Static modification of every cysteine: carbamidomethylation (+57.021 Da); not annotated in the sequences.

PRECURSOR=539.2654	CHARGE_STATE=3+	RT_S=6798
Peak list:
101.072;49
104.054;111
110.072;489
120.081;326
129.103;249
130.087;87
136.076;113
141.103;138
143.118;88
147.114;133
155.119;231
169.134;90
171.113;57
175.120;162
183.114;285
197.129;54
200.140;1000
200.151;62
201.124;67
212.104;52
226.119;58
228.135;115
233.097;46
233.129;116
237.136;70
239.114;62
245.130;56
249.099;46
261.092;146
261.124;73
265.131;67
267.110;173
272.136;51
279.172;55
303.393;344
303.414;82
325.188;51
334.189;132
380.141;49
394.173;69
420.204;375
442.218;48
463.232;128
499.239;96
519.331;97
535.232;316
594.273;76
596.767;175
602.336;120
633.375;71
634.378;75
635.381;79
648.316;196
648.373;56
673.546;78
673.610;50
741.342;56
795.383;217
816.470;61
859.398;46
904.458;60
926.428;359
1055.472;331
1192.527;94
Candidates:
1) NLPVHEMFLDMNR 99%
Modifications: none
Elemental formula: C70H110N20O20S2
Error: +6.0 ppm
Explained intensity: 61%
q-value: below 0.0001
Protein match: Probable cytochrome P450 12e1, mitochondrial (Cyp12e1, Q9VGZ0)
Position in protein: 61-73
Taxon: Drosophila melanogaster
Order taken from the database: N1-L2, M11-N12
Interpreted peaks:
104.054,Imm-M
110.072,Imm-H
120.081,Imm-F
169.134,internal PV-CO
175.120,y1
197.129,internal PV
200.140,a2
228.135,b2
233.097,internal EM-CO
237.136,internal VH
239.114,internal HE-CO
249.099,internal HE-H2O
261.092,internal EM
267.110,internal HE
272.136,y2-NH3
325.188,b3
334.189,internal PVH
420.204,y3
463.232,internal PVHE
535.232,y4
594.273,internal PVHEM
596.767,y9++
648.316,y5
741.342,internal PVHEMF
795.383,y6
926.428,y7
1055.472,y8
1192.527,y9

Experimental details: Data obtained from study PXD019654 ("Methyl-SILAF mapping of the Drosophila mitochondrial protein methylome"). The origin of the sample is Drosophila melanogaster. Protein digestion was performed with trypsin. Peptides were fragmented with HCD.